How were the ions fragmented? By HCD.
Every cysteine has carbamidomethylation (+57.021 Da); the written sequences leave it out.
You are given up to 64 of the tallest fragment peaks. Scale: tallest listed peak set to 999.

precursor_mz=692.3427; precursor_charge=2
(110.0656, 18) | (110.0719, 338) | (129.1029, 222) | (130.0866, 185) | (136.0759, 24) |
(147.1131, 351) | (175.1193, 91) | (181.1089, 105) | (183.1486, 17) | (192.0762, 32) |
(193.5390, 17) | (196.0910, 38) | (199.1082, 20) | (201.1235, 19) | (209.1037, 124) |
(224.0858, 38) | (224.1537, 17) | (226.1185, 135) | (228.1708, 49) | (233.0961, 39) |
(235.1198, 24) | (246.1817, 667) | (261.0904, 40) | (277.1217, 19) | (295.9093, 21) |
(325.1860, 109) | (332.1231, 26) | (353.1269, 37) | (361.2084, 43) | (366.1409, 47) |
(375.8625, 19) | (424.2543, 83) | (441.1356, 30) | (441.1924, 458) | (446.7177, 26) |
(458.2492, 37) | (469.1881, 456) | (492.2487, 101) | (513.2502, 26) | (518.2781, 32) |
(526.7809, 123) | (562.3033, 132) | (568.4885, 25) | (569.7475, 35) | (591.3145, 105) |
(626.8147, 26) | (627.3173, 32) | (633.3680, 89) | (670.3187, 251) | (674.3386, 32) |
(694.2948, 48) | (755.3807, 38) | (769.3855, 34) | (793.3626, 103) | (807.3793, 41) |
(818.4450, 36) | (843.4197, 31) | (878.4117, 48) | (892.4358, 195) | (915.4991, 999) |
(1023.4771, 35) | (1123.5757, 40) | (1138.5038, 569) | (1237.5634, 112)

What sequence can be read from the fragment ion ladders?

The precursor ion (m/z 692.3427, charge 2+) has a neutral mass of 1382.671 Da.

y ions, from the C-terminus, starting at water plus a proton (19.018):
y1 147.1131: +128.0953 = K
y2 246.1817: +99.0686 = V
y3 361.2084: +115.0267 = D
y4 492.2487: +131.0403 = M
y5 591.3145: +99.0658 = V
y7 818.4450: +227.1305 = a gap (could be A + R, or L/I + N, or Q + V, in either order)
y8 915.4991: +97.0541 = P
y10 1123.5757: +208.0766 = a gap (could be A + H, in either order)
Step from the final y ion to the whole peptide (MH+): 260.10 = a gap (could be E + M, or L/I + M(+15.99), or P + Y, in either order)

For the b series, read from the N-terminus and start from a proton (1.007):
b2 261.0904: +260.0831 = a gap (could be E + M, in either order)
b3 332.1231: +71.0327 = A
b4 469.1881: +137.0650 = H
b6 694.2948: +225.1067 = a gap (could be P + Q, in either order)
b7 793.3626: +99.0678 = V
b8 892.4358: +99.0732 = V
b9 1023.4771: +131.0413 = M
b10 1138.5038: +115.0267 = D
b11 1237.5634: +99.0596 = V
From: last b ion; to: whole peptide (MH+ - H2O); difference: 128.10 = K

From b 694.2948, y 818.4450 and the neutral mass: 128.05 = Q

That gives (260.0831 Da)AHPQVVMDVK; these steps do not settle the rest.

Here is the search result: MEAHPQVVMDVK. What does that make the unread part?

260.0831: ME, 260.083 by calculation
Whole peptide: calculated 1382.669 Da, measured 1382.671.

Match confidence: 0.99
Peak labels: y1 (147.1131), y2 (246.1817), y3 (361.2084), y4 (492.2487), y5 (591.3145), y7 (818.4450), y8 (915.4991), y8++ (458.2492), y9++ (526.7809), y10 (1123.5757), y10++ (562.3033), y11++ (626.8147), b2 (261.0904), b3 (332.1231), b4 (469.1881), b6 (694.2948), b7 (793.3626), b8 (892.4358), b8++ (446.7177), b9 (1023.4771), b10 (1138.5038), b10++ (569.7475), b11 (1237.5634), y1-H2O (129.1029), y1-NH3 (130.0866), y2-H2O (228.1708), y9-NH3++ (518.2781), a2 (233.0961), a4 (441.1924), int(AH-CO) (181.1089), int(AH) (209.1037), int(PQ) (226.1185), int(HP) (235.1198), int(PQV) (325.1860), int(PQVV) (424.2543), int(PQVVMD) (670.3187), imm(H) (110.0719), y11++ 13C (627.3173)